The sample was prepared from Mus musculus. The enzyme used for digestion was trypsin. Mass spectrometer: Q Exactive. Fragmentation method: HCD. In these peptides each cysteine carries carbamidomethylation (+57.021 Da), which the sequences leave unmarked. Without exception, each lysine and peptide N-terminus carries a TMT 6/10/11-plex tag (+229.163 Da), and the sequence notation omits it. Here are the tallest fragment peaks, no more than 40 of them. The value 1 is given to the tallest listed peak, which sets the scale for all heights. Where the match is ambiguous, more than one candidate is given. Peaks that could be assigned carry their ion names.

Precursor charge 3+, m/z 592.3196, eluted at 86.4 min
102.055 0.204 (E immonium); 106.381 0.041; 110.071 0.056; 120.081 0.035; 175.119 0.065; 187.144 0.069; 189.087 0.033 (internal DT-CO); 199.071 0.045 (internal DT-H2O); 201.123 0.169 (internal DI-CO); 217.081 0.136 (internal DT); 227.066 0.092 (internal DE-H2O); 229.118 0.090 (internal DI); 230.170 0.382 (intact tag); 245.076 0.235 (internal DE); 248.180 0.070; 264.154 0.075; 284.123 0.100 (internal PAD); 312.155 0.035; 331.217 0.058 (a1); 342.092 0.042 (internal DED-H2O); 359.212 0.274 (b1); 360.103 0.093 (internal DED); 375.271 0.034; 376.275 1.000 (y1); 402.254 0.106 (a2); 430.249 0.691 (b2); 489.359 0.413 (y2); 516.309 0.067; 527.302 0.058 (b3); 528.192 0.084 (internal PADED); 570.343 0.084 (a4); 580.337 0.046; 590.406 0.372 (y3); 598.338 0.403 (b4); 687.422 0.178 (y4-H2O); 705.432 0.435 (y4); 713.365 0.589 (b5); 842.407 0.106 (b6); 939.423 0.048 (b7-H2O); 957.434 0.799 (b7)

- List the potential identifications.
  EAPADEDIDTLK [99%]

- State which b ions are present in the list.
  b1, b2, b3, b4, b5, b6 and b7.

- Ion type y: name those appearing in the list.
  y1, y2, y3 and y4.

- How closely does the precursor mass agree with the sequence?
  The error is -1.8 ppm relative to the theoretical m/z of 592.3207.

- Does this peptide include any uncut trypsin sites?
  No, none.